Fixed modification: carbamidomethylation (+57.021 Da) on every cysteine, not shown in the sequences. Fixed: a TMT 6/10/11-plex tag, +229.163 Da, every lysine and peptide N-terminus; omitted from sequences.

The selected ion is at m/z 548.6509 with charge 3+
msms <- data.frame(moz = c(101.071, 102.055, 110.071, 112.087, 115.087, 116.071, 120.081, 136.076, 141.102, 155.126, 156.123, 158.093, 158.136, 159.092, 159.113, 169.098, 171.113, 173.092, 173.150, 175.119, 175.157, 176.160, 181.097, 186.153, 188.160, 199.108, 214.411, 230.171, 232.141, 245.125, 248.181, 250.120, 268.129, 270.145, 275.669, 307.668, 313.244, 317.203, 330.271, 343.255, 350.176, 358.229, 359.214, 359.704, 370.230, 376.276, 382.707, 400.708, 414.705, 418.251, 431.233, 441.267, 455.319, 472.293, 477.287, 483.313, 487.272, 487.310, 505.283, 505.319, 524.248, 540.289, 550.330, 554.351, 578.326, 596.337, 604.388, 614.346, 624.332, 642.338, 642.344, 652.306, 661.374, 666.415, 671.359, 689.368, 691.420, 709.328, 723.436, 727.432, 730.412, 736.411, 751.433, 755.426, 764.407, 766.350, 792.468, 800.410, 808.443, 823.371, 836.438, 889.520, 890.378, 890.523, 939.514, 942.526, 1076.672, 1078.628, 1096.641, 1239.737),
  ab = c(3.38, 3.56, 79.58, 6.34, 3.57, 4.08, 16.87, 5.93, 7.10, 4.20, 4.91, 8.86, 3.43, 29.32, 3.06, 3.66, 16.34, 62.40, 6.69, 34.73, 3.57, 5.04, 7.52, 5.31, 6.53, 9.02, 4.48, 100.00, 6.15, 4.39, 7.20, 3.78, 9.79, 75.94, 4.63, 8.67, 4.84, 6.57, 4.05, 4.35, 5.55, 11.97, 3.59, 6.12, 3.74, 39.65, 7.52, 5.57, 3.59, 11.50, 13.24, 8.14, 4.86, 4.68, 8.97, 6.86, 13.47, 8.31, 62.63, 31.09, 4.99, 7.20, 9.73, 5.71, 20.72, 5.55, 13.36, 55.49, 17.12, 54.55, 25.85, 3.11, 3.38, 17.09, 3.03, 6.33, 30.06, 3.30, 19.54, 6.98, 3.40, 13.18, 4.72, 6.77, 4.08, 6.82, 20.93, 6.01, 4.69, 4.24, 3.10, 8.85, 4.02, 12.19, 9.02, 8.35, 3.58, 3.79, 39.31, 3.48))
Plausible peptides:
#1 STSHLPTSVEK, probability 0.99
Mods: only the fixed ones
Formula: C66[13C]8H124N16[15N]2O23
Intensity explained: 43%
Backbone bonds with an ion: 10 of 10
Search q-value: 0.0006
Species: Homo sapiens
Observed mass: 1642.931 Da
Assigned peaks:
cleaved tag: 230.171
Imm-H: 110.071
b3: 505.283
a4: 614.346
b4: 642.338
y1: 376.276
y2: 505.319
y4: 691.420
y5: 792.468
b4-H2O: 624.332
b3-H2O: 487.272
y3: 604.388
b2: 418.251
a3: 477.287
y6: 889.520
y2-H2O: 487.310
a5: 727.432
b5: 755.426
b1: 317.203
Imm-E: 102.055

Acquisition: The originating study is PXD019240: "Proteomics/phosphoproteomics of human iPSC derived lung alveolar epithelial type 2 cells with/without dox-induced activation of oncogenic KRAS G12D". The sample material stems from Homo sapiens. Conditions of this sample: strain: iPSC line with NKX2-1 GFP and SFTPC tdTomato reporters; material: iPSC-derived alveolar epithelial type 2 cells; genotype: doxycycline-inducible KRAS G12D in AAVS1; extract: whole proteome; tmt mix: doxycycline vs vehicle. Protease for the digest: trypsin. Mass spectrometer used: Q Exactive HF-X. Peaks come from MaxQuant's processed lists, in which most multiply charged fragments are given as 1+.